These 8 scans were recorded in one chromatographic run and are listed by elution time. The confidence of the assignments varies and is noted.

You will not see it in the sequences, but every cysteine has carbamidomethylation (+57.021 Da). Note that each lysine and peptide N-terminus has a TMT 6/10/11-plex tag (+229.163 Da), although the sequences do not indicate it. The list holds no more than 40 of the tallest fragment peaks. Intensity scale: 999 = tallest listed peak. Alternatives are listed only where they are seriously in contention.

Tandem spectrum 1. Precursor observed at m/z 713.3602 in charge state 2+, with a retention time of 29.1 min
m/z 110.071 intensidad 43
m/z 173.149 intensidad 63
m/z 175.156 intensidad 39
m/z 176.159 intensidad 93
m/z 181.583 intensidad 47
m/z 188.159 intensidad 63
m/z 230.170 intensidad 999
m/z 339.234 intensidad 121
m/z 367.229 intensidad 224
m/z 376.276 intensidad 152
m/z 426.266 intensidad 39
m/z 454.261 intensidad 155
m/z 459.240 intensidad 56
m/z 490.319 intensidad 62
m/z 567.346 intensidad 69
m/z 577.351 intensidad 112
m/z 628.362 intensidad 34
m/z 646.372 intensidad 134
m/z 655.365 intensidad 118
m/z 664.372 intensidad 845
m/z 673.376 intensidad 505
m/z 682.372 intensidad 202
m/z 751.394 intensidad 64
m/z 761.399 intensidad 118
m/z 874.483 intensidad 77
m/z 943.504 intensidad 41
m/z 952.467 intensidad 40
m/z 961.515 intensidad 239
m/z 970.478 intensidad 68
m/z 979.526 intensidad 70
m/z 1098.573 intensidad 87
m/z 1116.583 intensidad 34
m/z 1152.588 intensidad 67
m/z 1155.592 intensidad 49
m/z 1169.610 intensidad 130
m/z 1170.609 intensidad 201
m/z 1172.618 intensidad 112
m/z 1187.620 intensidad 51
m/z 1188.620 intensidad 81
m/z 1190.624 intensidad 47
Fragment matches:
376.276	y1 +K
490.319	y2 +N
577.351	y3 +S
367.229	b1 +H
454.261	b2 +S
567.346	b3 +L
682.372	b4 +D
646.372	y4-H3PO4
761.399	y5-H3PO4
874.483	y6-H3PO4
961.515	y7-H3PO4
751.394	b5-H3PO4
952.467	b7-H3PO4
339.234	a1
426.266	a2
664.372	precursor-H3PO4++
110.071	imm. H
230.170	tag ion
Putative peptide: HSLDS(ph)SNK - 95%

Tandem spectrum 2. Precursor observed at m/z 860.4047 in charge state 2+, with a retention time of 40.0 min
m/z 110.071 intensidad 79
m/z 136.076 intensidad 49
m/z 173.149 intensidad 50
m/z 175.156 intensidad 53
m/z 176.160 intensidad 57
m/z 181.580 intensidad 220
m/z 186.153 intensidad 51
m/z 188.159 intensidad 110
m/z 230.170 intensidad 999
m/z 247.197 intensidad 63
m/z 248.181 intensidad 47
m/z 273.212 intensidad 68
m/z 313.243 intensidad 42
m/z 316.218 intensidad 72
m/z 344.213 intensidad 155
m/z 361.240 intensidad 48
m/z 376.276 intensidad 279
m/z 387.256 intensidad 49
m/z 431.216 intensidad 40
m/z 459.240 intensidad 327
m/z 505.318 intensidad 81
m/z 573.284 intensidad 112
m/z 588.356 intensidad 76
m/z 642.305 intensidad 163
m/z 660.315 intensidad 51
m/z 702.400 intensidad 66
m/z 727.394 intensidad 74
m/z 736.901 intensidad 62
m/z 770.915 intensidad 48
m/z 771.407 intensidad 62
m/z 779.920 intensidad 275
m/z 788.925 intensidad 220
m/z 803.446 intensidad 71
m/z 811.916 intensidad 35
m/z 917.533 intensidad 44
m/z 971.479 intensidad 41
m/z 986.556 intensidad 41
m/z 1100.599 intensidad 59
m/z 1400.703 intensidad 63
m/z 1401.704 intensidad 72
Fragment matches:
376.276	y1 +K
505.318	y2 +E
344.213	b1 +N
459.240	b2 +D
573.284	b3 +N
660.315	b4 +S
588.356	y3-CH4SO
702.400	y4-CH4SO
642.305	b4-H2O
316.218	a1
230.170	tag ion
Putative peptide: NDNSIT(ph)NM(ox)EK - 85%; alternatively NDNS(ph)ITNM(ox)EK - 15%

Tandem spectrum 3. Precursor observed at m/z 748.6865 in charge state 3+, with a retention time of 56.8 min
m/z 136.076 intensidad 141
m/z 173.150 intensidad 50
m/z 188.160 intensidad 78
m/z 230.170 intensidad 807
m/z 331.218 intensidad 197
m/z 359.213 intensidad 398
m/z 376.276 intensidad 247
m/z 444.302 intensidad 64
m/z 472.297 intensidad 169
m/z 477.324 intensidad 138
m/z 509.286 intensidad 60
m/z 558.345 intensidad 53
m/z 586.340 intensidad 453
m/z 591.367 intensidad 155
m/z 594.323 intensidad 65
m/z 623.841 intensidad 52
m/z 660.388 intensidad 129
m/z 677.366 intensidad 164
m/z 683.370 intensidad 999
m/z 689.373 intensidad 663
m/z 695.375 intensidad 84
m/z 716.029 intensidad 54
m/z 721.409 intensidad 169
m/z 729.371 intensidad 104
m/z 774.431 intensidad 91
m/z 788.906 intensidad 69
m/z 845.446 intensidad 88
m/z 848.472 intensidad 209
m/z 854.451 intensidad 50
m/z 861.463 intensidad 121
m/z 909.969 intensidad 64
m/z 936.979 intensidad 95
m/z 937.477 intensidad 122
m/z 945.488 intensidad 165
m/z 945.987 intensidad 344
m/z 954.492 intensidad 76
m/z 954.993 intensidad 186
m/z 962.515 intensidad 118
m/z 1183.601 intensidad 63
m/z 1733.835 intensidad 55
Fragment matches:
376.276	y1 +K
477.324	y2 +T
591.367	y3 +N
359.213	b1 +E
472.297	b2 +L
586.340	b3 +N
848.472	b5 +YV
962.515	b6 +N
660.388	y4-H3PO4
774.431	y5-H3PO4
861.463	y6-H3PO4
509.286	y7-H3PO4++
945.488	b6-NH3
594.323	b8-H3PO4++
331.218	a1
444.302	a2
558.345	a3
716.029	precursor-H3PO4+++
136.076	imm. Y
230.170	tag ion
Putative peptide: ELNYVNS(ph)RSNS(ph)NTK - 95%

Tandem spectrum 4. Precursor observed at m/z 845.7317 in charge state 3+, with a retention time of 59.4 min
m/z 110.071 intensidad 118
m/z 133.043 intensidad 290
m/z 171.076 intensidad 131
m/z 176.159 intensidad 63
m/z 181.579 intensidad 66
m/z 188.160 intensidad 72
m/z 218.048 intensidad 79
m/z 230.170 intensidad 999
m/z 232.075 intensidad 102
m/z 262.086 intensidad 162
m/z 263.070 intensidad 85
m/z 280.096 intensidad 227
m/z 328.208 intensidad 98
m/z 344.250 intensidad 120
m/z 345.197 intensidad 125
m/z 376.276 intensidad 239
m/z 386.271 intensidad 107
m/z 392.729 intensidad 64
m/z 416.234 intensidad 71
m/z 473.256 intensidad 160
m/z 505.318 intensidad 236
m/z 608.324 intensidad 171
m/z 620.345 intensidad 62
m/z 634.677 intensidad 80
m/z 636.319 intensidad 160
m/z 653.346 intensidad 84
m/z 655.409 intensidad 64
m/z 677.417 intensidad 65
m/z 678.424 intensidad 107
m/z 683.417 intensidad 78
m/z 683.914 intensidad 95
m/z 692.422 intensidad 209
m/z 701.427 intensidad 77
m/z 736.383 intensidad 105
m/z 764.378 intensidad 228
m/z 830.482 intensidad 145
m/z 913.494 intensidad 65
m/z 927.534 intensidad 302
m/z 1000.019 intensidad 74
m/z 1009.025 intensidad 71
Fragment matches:
280.096	y2 +CT
386.271	b1 +R
262.086	y2-H2O
655.409	b4-H3PO4
328.208	b4-H3PO4++
392.729	b5-H3PO4++
913.494	b6-H3PO4
692.422	b8-H3PO4++
133.043	imm. C(cam)
230.170	tag ion
Putative peptide: RLSS(ph)EEIKPAGCCSAACT - 65%; alternatively RLS(ph)SEEIKPAGCCSAACT - 20%
Another precursor seems to contribute: DAGYQPPLDEK, charge 2, m/z 845.96; its peaks: y1 376.276, b2 416.234, b3 473.256, y2 505.318, y3 620.345, b4 636.319, b5 764.378, y5 830.482, y6 927.534

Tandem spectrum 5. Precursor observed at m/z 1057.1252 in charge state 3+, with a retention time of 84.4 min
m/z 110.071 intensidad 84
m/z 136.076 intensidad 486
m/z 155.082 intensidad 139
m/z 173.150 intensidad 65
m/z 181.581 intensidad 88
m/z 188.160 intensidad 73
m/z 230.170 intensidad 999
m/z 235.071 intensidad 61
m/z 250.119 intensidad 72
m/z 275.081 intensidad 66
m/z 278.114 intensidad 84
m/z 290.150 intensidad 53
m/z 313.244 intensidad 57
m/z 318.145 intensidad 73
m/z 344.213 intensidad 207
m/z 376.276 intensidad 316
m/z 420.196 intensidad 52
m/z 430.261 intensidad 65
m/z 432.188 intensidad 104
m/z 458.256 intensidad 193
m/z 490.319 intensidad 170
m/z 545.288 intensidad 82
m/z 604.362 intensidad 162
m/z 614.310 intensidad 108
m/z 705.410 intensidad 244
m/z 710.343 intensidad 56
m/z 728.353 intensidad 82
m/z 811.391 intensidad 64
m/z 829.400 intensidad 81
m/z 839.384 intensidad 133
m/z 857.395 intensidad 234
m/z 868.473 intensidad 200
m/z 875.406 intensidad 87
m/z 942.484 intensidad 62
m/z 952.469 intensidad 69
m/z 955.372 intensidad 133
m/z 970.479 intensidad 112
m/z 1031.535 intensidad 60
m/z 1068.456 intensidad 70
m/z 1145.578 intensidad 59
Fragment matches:
376.276	y1 +K
490.319	y2 +N
604.362	y3 +N
705.410	y4 +T
868.473	y5 +Y
1031.535	y6 +Y
1145.578	y7 +N
344.213	b1 +N
458.256	b2 +N
545.288	b3 +S
955.372	b6 +S(ph)NE
1068.456	b7 +I
614.310	b4-H3PO4
728.353	b5-H3PO4
857.395	b6-H3PO4
970.479	b7-H3PO4
430.261	a2
155.082	internal PG
250.119	internal YN-CO
275.081	internal CN
278.114	internal YN
318.145	internal PGY
432.188	internal NPGY
136.076	imm. Y
230.170	tag ion
Putative peptide: NNSS(ph)NEIYSDCNPGYNYYTNNK - 95%

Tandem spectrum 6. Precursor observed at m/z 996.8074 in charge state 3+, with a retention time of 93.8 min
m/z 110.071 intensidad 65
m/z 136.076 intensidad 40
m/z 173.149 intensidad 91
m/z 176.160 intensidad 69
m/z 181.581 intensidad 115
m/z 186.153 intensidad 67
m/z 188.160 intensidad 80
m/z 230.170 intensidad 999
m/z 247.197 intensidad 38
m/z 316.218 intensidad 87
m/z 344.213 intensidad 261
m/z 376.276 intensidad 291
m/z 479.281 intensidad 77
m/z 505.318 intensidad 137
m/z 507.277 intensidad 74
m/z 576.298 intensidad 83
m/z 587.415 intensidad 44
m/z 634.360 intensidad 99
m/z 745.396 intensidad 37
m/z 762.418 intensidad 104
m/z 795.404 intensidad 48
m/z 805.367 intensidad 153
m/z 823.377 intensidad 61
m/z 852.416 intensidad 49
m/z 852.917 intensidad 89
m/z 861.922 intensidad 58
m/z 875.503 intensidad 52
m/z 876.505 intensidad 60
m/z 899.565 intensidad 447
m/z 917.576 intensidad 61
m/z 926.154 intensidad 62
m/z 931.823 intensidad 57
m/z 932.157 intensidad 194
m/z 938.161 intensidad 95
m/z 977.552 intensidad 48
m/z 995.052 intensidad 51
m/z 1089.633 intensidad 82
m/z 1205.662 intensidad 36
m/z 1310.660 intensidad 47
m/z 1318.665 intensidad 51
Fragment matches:
376.276	y1 +K
505.318	y2 +E
634.360	y3 +E
762.418	y4 +Q
875.503	y5 +I
1089.633	y7 +LT
344.213	b1 +N
507.277	b2 +Y
745.396	y4-NH3
576.298	b3-H3PO4
805.367	b5-H3PO4
316.218	a1
479.281	a2
136.076	imm. Y
230.170	tag ion
Putative peptide: NYS(ph)NDIS(ph)EKDDLTIQEEK - 90%; alternatively NYS(ph)NDISEKDDLT(ph)IQEEK - 5%

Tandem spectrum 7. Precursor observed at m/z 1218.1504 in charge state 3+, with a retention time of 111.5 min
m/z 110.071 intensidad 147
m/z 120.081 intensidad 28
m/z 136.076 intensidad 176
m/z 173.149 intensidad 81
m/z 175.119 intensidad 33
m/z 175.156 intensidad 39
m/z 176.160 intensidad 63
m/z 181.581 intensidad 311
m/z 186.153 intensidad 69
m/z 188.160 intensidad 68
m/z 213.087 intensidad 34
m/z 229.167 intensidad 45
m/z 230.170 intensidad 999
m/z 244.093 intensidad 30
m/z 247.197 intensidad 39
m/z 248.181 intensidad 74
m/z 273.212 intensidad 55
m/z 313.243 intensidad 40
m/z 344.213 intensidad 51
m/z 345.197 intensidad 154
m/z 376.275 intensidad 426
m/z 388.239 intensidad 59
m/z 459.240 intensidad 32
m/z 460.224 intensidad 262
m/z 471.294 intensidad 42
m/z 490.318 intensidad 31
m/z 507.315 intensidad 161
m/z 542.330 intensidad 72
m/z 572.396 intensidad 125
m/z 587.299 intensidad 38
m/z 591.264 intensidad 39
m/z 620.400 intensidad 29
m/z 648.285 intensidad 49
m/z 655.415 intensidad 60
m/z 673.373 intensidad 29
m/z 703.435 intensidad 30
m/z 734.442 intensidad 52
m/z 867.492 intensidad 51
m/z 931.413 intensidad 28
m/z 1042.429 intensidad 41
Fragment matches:
376.275	y1 +K
507.315	y2 +M
620.400	y3 +I
734.442	y4 +N
345.197	b1 +D
460.224	b2 +D
591.264	b3 +M
648.285	b4 +G
136.076	imm. Y
230.170	tag ion
Putative peptide: DDMGS(ph)NQESRDYNYYDENS(ph)MDNIMK - 20%; alternatively DDMGS(ph)NQES(ph)RDYNYYDENSMDNIMK - 10%; alternatively DDMGS(ph)NQESRDY(ph)NYYDENSMDNIMK - 5%; alternatively DDMGSNQESRDY(ph)NYYDENS(ph)MDNIMK - 5%

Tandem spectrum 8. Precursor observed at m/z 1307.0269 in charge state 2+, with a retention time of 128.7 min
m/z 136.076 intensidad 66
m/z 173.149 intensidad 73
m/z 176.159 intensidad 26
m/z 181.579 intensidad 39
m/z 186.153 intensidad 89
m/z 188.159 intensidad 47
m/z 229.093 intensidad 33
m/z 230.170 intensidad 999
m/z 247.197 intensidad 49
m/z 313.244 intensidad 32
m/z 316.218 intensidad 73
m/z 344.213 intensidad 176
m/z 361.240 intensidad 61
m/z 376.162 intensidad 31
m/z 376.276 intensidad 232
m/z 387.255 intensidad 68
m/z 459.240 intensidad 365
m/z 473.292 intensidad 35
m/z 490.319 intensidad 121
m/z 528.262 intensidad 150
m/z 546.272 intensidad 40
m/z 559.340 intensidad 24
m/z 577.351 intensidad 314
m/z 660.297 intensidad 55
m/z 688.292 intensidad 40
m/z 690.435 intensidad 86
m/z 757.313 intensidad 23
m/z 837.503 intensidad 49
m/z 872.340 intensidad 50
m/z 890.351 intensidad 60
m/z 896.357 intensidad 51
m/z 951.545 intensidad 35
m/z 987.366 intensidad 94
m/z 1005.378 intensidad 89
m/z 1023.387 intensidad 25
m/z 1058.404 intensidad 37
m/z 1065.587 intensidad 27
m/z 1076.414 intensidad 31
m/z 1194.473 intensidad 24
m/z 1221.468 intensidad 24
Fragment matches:
376.276	y1 +K
490.319	y2 +N
577.351	y3 +S
690.435	y4 +I
837.503	y5 +F
951.545	y6 +N
1065.587	y7 +N
344.213	b1 +N
459.240	b2 +D
546.272	b3 +S
473.292	y2-NH3
559.340	y3-H2O
528.262	b3-H2O
688.292	b4-H2O
890.351	b6-H3PO4
1005.378	b7-H3PO4
1076.414	b8-H3PO4
316.218	a1
229.093	internal NN
376.162	internal NNF
136.076	imm. Y
230.170	tag ion
Putative peptide: NDSCS(ph)DDAY(ph)MNNFISNK - 80%; alternatively NDS(ph)CSDDAY(ph)MNNFISNK - 15%

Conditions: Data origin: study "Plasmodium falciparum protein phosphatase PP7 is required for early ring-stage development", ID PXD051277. Organism of origin: Plasmodium falciparum 3D7. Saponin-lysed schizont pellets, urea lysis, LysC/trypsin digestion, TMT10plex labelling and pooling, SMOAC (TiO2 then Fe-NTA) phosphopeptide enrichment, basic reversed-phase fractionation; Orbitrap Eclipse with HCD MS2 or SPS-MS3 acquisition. Recorded for this sample: strain: 3D7 DiCre PP7-HA:loxP; material: schizonts (saponin-lysed parasite pellet); medium: RPMI 1640 with Albumax II in human erythrocytes; extract: SMOAC phosphopeptide enrichment, basic reversed-phase fractionation; tmt channels: vehicle (DMSO) vs rapamycin-induced PP7 disruption, 5 each; fraction: fraction 4. The peptides result from digestion with trypsin. MS2 spectra: HCD, acquired on Orbitrap Eclipse.